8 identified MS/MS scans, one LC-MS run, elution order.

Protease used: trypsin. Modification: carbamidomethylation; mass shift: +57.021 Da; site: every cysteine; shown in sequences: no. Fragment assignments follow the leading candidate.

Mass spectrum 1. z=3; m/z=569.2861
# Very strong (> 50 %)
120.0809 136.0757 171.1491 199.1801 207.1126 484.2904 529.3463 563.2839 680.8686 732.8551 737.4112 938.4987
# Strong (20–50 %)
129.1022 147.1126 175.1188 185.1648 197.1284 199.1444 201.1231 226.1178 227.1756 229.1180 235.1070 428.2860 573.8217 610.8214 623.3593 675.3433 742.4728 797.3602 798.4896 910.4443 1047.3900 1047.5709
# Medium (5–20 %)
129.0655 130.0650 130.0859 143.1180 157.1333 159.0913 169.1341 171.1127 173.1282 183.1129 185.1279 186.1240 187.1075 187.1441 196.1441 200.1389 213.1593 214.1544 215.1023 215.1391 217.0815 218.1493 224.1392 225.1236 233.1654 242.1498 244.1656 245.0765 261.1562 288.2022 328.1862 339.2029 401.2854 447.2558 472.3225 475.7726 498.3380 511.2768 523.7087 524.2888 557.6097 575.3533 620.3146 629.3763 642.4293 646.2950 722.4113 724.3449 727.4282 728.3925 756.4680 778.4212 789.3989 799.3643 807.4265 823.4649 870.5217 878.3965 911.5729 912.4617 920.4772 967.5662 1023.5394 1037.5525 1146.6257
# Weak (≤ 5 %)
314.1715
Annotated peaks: y(1) +R at 175.1188 | y(2) +L at 288.2022 | y(3) +L at 401.2854 | y(4) +A at 472.3225 | y(5) +G at 529.3463 | y(6) +I at 642.4293 | y(7) +N at 756.4680 | y(10)++ +AGD(na) at 511.2768 | y(12)++ +AQ at 610.8214 | y(13)++ +E at 675.3433 | y(14)++ +D at 732.8551 | y(15)++ +L at 789.3989 | b(2) +QL at 242.1498 | y(14)-NH3++ at 724.3449 | b(2)-H2O at 224.1392 | b(2)-NH3 at 225.1236 | b(10)-NH3 at 1047.3900 | a(2) at 214.1544 | parent-H2O+++ at 563.2839
Peptide candidates:
1) QLDEAQAGDNIGALLR + a sodium ion in place of a proton (+21.982 Da) (site open) (prob. 90%)

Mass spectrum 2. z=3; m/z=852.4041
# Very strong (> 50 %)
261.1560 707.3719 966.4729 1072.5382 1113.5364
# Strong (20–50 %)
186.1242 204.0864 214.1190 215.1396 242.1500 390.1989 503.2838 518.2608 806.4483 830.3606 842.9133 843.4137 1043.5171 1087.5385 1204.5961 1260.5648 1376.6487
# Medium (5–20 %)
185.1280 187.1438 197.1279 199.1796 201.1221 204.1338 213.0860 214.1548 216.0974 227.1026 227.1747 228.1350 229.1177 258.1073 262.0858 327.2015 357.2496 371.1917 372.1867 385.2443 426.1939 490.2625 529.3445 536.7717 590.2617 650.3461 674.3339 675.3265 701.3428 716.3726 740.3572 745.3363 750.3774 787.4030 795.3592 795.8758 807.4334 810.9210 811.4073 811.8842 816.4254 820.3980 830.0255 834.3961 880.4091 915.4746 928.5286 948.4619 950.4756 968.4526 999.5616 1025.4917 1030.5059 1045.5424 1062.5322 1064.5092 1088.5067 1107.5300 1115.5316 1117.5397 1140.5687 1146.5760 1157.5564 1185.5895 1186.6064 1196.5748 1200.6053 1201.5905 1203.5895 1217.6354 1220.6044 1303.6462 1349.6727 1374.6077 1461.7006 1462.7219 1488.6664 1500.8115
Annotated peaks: y(2) +GK at 204.1338 | y(3) +G at 261.1560 | y(4) +E at 390.1989 | y(5) +L at 503.2838 | y(6) +F at 650.3461 | y(7) +G at 707.3719 | y(8) +V at 806.4483 | y(9) +C at 966.4729 | y(10) +F at 1113.5364 | y(22)++ at 1196.5748 | b(10) at 1107.5300 | y(2)-H2O at 186.1242 | y(4)-H2O at 372.1867 | y(9)-H2O at 948.4619 | y(20)-H2O++ at 1087.5385 | a(2) at 262.0858
Peptide candidates:
1) CEASYPGKITSNMFCVGFLEGGK selected as M+3 (prob. 85%)
PTMs: only the fixed ones | Calculated monoisotopic mass: 2551.1546 Da | Matched intensity: 27% | Order not shown by the fragments: E2-T10, S11-M13, G22-K23

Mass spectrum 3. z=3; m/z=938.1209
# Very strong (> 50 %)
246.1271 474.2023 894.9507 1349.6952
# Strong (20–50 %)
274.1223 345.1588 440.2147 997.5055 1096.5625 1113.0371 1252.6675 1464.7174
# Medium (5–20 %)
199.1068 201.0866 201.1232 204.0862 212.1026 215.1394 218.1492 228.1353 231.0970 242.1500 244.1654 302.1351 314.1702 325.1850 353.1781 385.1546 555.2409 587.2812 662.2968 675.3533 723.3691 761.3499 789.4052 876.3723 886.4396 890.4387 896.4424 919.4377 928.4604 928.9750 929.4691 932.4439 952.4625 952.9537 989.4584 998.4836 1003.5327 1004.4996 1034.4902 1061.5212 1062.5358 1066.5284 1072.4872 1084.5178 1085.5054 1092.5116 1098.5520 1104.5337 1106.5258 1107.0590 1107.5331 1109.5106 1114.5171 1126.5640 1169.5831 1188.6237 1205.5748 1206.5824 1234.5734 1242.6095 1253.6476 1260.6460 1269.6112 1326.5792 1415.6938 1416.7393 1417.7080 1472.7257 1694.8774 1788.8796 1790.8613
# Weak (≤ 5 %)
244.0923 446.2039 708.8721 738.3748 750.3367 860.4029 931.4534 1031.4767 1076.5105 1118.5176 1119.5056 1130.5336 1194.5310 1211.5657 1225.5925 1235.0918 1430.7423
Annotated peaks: y(2) +AK at 218.1492 | y(6) at 662.2968 | y(9) +YKI at 1066.5284 | y(12) +PSV at 1349.6952 | y(12)++ at 675.3533 | y(13) +D at 1464.7174 | y(14)++ +L at 789.4052 | y(16) +PN at 1788.8796 | y(16)++ at 894.9507 | y(17)++ +D at 952.4625 | y(19)++ +TY at 1084.5178 | y(20)++ +G at 1113.0371 | y(21)++ +I at 1169.5831 | y(23)++ +AE at 1269.6112 | b(2) +CI at 274.1223 | b(3) +A at 345.1588 | b(4) +E at 474.2023 | b(5) +I at 587.2812 | y(2)-NH3 at 201.1232 | y(8)-NH3 at 886.4396 | y(20)-NH3++ at 1104.5337 | y(22)-NH3++ at 1225.5925 | a(2) at 246.1271 | a(4) at 446.2039 | int. AE at 201.0866 | int. PN at 212.1026 | int. NL at 228.1353 | int. IAE at 314.1702 | int. PNL at 325.1850 | int. DPNL at 440.2147
Peptide candidates:
1) CIAEIGTYDPNLDPSVYKIDEEAAK selected as M+1 (prob. 99%)
PTMs: only the fixed ones | Calculated monoisotopic mass: 2810.3320 Da | Matched intensity: 50% | Order not shown by the fragments: C1-I2, T7-Y8, P10-N11, P14-V16, Y17-I19, D20-A23, A24-K25

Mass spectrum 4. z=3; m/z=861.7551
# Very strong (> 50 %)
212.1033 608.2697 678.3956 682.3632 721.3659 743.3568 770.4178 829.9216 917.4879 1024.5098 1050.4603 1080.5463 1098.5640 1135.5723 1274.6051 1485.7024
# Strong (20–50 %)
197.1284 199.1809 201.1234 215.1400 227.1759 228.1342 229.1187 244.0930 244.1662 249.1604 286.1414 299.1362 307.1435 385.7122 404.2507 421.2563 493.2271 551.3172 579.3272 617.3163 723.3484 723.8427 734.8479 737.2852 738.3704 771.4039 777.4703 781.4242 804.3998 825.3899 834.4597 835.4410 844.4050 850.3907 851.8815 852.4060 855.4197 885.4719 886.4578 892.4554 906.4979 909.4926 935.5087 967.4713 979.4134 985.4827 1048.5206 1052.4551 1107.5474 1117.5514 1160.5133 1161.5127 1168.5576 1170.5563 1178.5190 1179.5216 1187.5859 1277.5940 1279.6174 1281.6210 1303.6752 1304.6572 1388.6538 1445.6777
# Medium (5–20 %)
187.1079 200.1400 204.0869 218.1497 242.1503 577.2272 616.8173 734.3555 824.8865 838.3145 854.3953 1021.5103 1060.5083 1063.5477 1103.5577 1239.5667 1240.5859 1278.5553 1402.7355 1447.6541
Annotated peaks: y(2) +CK at 307.1435 | y(3) +W at 493.2271 | y(5) +ED at 737.2852 | y(6) +I at 850.3907 | y(7) +E at 979.4134 | y(8) +A at 1050.4603 | y(9) +Q at 1178.5190 | y(10) +V at 1277.5940 | y(12) +PA at 1445.6777 | y(12)++ at 723.3484 | b(4) at 421.2563 | b(6) +TG at 579.3272 | b(7) +V at 678.3956 | b(8) +V at 777.4703 | b(9) +E at 906.4979 | b(12) +GGD at 1135.5723 | b(13)++ +P at 616.8173 | b(14) +A at 1303.6752 | b(15) +V at 1402.7355 | y(9)-H2O at 1160.5133 | b(12)-H2O at 1117.5514 | int. EGG at 244.0930 | int. VEG at 286.1414 | b(13)++ M+1 at 617.3163 | y(9)-H2O M+1 at 1161.5127 | y(9) M+1 at 1179.5216
Peptide candidates:
1) HAVITGVVEGGDPAVQAEIEDWCK selected as M+3 (prob. 99%)
PTMs: only the fixed ones | Calculated monoisotopic mass: 2579.2326 Da | Matched intensity: 28% | Order not shown by the fragments: H1-I4, T5-G6, G10-D12, E20-D21, C23-K24

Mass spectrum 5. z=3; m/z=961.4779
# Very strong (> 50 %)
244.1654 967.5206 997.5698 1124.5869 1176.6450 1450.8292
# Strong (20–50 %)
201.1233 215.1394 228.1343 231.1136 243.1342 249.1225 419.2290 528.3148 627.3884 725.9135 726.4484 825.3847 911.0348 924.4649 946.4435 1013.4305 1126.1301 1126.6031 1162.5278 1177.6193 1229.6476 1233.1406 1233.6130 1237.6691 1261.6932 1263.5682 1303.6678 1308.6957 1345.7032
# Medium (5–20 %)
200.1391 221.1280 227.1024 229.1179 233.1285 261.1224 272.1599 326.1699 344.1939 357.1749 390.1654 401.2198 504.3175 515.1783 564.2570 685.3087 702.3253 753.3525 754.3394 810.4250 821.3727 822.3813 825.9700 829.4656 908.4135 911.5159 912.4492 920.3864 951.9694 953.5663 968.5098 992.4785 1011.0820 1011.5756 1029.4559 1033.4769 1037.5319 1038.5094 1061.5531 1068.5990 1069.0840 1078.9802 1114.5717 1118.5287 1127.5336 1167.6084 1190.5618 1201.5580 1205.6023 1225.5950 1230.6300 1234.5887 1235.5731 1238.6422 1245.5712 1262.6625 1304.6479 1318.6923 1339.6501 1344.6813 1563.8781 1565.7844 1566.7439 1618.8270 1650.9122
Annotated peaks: y(2) +PK at 244.1654 | y(6) at 528.3148 | y(7) +V at 627.3884 | y(8) +V at 726.4484 | y(10) +QV at 953.5663 | y(15) at 1618.8270 | b(4) at 564.2570 | b(8) at 920.3864 | b(9) +L at 1033.4769 | b(10) +E at 1162.5278 | b(11) +T at 1263.5682 | b(22)++ at 1234.5887 | b(11)-H2O at 1245.5712 | b(13)-H2O++ at 753.3525 | a(11) at 1235.5731
Peptide candidates:
1) MRFEPSGDLETPYEFEQVVVGGAVPK selected as M+1 (prob. 85%)
PTMs: none | Calculated monoisotopic mass: 2880.4004 Da | Matched intensity: 17% | Order not shown by the fragments: M1-E4, P5-D8, P12-E16, Q17-V18, A23-V24, P25-K26

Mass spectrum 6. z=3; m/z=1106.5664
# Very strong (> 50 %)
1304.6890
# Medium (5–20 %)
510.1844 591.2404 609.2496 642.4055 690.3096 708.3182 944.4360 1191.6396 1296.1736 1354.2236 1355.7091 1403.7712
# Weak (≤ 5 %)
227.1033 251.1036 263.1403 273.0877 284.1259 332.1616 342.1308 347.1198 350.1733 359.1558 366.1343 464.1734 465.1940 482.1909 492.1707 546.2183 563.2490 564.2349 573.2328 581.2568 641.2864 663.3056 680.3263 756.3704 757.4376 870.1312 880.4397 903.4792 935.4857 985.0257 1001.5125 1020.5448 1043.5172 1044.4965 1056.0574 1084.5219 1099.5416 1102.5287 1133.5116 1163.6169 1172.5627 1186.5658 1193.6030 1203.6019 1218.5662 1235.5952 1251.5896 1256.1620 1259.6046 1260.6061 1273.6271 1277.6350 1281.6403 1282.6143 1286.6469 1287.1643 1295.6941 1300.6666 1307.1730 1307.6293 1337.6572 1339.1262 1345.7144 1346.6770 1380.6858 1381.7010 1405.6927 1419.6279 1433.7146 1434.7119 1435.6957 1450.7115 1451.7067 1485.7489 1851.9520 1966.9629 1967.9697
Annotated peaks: y(5) at 642.4055 | y(6) +D at 757.4376 | y(17)++ at 935.4857 | y(18)++ +V at 985.0257 | y(19)++ +A at 1020.5448 | y(20)++ +A at 1056.0574 | y(23)++ +GIT at 1191.6396 | y(24)++ +E at 1256.1620 | y(25)++ +P at 1304.6890 | y(26)++ +V at 1354.2236 | y(27)++ +V at 1403.7712 | b(4) at 347.1198 | b(5) +Y at 510.1844 | b(6) +V at 609.2496 | b(7) +V at 708.3182 | y(17)-H2O at 1851.9520 | y(25)-H2O++ at 1295.6941 | y(25)-NH3++ at 1296.1736 | y(26)-NH3++ at 1345.7144 | b(5)-H2O at 492.1707 | b(6)-H2O at 591.2404 | b(7)-H2O at 690.3096 | a(5) at 482.1909 | a(6) at 581.2568 | a(7) at 680.3263 | int. PE at 227.1033 | int. SY at 251.1036 | int. YV at 263.1403 | int. PEG at 284.1259 | int. SYV-H2O at 332.1616 | int. SYV at 350.1733 | int. TAAD at 359.1558
Peptide candidates:
1) GSDSYVVPEGITAAVEGNEIVLTAADDLRPTR selected as M+2 (prob. 90%)
PTMs: none | Calculated monoisotopic mass: 3314.6630 Da | Matched intensity: 65% | Order not shown by the fragments: G1-S4, G10-T12, E16-D26, L28-R32

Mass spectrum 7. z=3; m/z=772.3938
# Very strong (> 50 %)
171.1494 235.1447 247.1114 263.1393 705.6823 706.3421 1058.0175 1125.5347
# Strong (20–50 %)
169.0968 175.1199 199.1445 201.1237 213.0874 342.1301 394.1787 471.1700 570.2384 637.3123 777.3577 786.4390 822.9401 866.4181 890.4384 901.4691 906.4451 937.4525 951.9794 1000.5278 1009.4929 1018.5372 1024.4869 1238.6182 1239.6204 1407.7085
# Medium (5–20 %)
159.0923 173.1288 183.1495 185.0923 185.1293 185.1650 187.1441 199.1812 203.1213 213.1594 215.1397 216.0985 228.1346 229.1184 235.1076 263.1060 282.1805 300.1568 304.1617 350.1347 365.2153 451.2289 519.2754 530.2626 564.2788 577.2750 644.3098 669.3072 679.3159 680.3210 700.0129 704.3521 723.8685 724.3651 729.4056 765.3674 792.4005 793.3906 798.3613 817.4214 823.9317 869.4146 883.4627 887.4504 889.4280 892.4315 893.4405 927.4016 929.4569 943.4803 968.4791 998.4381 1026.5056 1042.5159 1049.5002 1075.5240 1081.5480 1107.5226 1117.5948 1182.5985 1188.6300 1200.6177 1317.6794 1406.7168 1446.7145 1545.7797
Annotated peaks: y(1) +R at 175.1199 | y(2) +E at 304.1617 | y(3) +F at 451.2289 | y(4) +W at 637.3123 | y(5) +Q at 765.3674 | y(6) +T at 866.4181 | y(7) +A at 937.4525 | y(8) +S at 1024.4869 | y(9) +T at 1125.5347 | y(10) +I at 1238.6182 | y(12) +PA at 1406.7168 | y(14)++ +LN at 817.4214 | b(2) +YV at 263.1393 | b(3) +M at 394.1787 | b(6) +VDA at 679.3159 | b(7) +L at 792.4005 | b(8) +N at 906.4451 | b(14) at 1446.7145 | y(9)-H2O at 1107.5226 | b(8)-NH3 at 889.4280 | a(2) at 235.1447 | int. PAI at 282.1805 | int. DAL at 300.1568 | imm. W at 159.0923 | b(6) M+1 at 680.3210 | b(8)-NH3 M+1 at 890.4384 | y(10) M+1 at 1239.6204 | y(12) M+1 at 1407.7085
Peptide candidates:
1) YVMVDALNPAITSATQWFER selected as M+3 (prob. 90%)
PTMs: none | Calculated monoisotopic mass: 2311.1307 Da | Matched intensity: 34% | Order not shown by the fragments: Y1-V2, V4-A6, P9-A10

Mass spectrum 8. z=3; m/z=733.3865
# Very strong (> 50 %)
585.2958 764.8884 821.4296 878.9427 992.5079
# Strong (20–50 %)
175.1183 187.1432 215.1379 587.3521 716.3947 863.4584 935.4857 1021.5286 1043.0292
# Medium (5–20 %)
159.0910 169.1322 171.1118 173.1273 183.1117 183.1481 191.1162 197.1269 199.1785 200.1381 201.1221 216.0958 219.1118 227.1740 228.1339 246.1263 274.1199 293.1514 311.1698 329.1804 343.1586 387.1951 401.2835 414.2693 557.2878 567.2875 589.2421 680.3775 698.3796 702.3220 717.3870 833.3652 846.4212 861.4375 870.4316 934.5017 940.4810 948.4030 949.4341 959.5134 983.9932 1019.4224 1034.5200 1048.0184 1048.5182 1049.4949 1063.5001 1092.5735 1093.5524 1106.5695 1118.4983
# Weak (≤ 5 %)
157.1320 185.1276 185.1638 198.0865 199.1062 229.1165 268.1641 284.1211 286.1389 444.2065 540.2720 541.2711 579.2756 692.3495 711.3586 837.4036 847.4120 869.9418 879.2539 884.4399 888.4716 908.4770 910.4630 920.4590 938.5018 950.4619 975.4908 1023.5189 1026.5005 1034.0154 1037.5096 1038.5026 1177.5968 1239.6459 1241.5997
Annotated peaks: y(1) +R at 175.1183 | y(3) +II at 401.2835 | y(5) +GE at 587.3521 | y(6) +E at 716.3947 | y(7) +F at 863.4584 | y(8) +A at 934.5017 | y(9) +S at 1021.5286 | y(10) +A at 1092.5735 | y(11) +F at 1239.6459 | y(16)++ at 878.9427 | y(17)++ +I at 935.4857 | y(18)++ +N at 992.5079 | y(19)++ +T at 1043.0292 | b(2) +IT at 215.1379 | b(3) +N at 329.1804 | b(5) +ID(na) at 579.2756 | b(6) +I at 692.3495 | b(8) +PV at 888.4716 | b(9) +A at 959.5134 | b(10) +F at 1106.5695 | y(6)-H2O at 698.3796 | y(7)-NH3 at 846.4212 | y(16)-H2O++ at 869.9418 | y(16)-NH3++ at 870.4316 | y(18)-NH3++ at 983.9932 | y(19)-H2O++ at 1034.0154 | y(19)-NH3++ at 1034.5200 | b(2)-H2O at 197.1269 | b(3)-H2O at 311.1698 | a(2) at 187.1432 | int. VA at 171.1118 | int. AF-CO at 191.1162 | int. TN-H2O at 198.0865 | int. II-CO at 199.1785 | int. NI-CO at 200.1381 | int. TN at 216.0958 | int. AF at 219.1118 | int. II at 227.1740 | int. NI at 228.1339 | int. PVA at 268.1641
Peptide candidates:
1) ITNIDIPVAFASAFEGEIIR with a sodium ion in place of a proton (+21.982 Da); the site is not settled (prob. 90%)